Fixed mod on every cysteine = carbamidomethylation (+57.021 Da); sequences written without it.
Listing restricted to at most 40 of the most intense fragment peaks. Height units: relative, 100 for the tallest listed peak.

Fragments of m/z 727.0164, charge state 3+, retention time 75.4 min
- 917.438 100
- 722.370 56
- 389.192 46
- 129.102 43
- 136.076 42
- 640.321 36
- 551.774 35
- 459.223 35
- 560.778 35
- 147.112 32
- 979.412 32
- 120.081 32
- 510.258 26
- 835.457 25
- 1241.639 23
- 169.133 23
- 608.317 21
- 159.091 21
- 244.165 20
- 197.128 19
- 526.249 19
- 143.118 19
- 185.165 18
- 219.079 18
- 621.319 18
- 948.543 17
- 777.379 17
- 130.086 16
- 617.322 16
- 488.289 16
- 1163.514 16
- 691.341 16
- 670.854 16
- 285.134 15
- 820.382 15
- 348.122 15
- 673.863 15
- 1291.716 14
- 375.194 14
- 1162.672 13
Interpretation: WDYGKDVDIAVPENMEGIK
Assignment confidence: 90%
Theoretical neutral mass: 2178.0303 Da | Mass error: -1.4 ppm | Matched intensity: 34% | Backbone bonds with an ion: 5 of 18 | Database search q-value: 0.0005 | Source protein: ATP-binding protein (Ferpe_1580, H9UDQ1) | Location: 94-112 | Protein's organism: Fervidobacterium pennivorans | Neutral mass: 2178.027 Da | Order taken from the database: W1-D8, I9-V11, N14-I18
Peak labels: 917.438 y8; 129.102 y1-H2O; 136.076 immonium Y; 459.223 y8++; 147.112 y1; 979.412 b8; 159.091 immonium W; 130.086 y1-NH3; 691.341 y6; 820.382 y7
Probable second peptide in the scan: HFQNIHIETLILPVSYEK, charge 3, m/z 727.73; its peaks: 285.134 b2; 526.249 y4; 640.321 b5; 722.370 y6; 777.379 b6; 835.457 y7; 948.543 y8; 1162.672 y10; 1291.716 y11

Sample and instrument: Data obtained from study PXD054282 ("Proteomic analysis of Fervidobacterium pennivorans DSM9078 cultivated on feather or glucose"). Species: Fervidobacterium pennivorans DSM 9078. Recorded for this sample: strain: DSM 9078; genome: CP003260. Protease: trypsin. Spectrometer: Orbitrap Exploris 480.